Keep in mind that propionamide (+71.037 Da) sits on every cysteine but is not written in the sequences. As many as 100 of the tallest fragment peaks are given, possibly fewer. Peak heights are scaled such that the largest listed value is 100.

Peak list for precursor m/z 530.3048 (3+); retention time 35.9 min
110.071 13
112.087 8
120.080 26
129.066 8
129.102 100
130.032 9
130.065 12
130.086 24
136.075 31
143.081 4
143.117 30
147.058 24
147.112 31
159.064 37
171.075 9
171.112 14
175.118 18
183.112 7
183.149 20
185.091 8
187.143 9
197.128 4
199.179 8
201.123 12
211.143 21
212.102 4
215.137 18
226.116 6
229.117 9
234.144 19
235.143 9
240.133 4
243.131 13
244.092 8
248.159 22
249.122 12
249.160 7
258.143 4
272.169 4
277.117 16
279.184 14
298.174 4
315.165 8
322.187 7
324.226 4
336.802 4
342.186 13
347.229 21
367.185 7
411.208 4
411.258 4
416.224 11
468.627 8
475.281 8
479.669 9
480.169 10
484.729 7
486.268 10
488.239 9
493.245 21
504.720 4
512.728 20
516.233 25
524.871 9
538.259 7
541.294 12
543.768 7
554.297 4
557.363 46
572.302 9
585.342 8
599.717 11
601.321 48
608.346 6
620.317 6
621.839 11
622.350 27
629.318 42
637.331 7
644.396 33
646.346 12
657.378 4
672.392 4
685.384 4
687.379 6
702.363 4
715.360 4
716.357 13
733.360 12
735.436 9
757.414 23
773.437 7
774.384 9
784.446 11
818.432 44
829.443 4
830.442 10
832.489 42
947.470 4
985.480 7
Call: RGQCIKPLFGAVTK
Probability: 99%
Modifications: only the fixed ones | Formula: C71H121N21O18S | Calculated monoisotopic mass: 1587.8919 Da | Precursor mass error: +0.4 ppm | Bonds covered: 10 of 13 | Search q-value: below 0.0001 | Protein: Fibrillin-1 (FBN1, P35555) | Position in protein: 667-680 | Protein's organism: Homo sapiens | Observed mass: 1587.893 Da | Order not shown by the fragments: R1-Q3, G10-A11
Ion assignments: 112.087 is immonium R-NH3, 120.080 is immonium F, 129.102 is y1-H2O, 130.086 is y1-NH3, 147.112 is y1, 201.123 is y4-NH3++, 248.159 is y2, 315.165 is b5++, 342.186 is b3, 347.229 is y3, 475.281 is y5, 486.268 is int. PLFGA, 488.239 is a4, 516.233 is b4, 601.321 is a5, 621.839 is b11++, 622.350 is y6, 629.318 is b5, 735.436 is y7, 757.414 is b6, 832.489 is y8

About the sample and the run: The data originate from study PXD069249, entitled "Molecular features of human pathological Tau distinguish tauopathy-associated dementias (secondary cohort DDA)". Species sampled: Homo sapiens. Recorded for this sample: material: brain tissue, Brodmann area 39; extract: sarkosyl-insoluble fraction; clinical group: Pick's disease. For digestion, trypsin was used. Instrument: Q Exactive HF, HCD.